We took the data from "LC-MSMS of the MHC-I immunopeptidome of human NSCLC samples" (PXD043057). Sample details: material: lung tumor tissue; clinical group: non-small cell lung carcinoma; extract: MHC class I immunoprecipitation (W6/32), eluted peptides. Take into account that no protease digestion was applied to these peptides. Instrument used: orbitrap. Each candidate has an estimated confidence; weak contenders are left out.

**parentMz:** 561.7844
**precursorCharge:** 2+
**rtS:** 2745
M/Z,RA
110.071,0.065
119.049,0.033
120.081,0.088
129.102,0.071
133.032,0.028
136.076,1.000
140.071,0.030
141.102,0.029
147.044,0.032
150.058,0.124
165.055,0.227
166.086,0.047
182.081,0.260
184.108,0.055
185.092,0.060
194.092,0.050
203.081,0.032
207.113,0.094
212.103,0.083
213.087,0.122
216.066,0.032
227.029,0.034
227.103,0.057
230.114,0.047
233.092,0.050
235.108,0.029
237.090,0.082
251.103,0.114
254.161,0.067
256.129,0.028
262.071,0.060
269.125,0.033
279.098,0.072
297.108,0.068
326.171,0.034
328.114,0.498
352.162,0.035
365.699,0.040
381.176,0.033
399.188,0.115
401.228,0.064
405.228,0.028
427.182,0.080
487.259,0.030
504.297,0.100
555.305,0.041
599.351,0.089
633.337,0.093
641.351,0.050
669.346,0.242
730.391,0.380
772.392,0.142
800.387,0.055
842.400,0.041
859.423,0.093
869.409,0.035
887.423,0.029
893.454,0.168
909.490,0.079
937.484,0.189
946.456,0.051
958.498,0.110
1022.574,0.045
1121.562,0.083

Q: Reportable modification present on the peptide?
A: No, there is none to report.

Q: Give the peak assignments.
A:
150.06: y1
405.23: y3
504.30: y4
633.34: y5
730.39: y6
365.70: y6++
893.45: y7
230.11: b2
487.26: b8++
212.10: b2-H2O
213.09: b2-NH3
800.39: b7-NH3
326.17: int(PEV)
136.08: imm. Y

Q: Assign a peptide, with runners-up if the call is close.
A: QTYPEVVRM
Confidence in the match: almost certain
Probably co-isolated: RPFPGNMSSM, charge 2, m/z 562.25; its peaks: y2 237.09, b2 254.16, b3 401.23, b5 555.31, b6 669.35, b8 887.42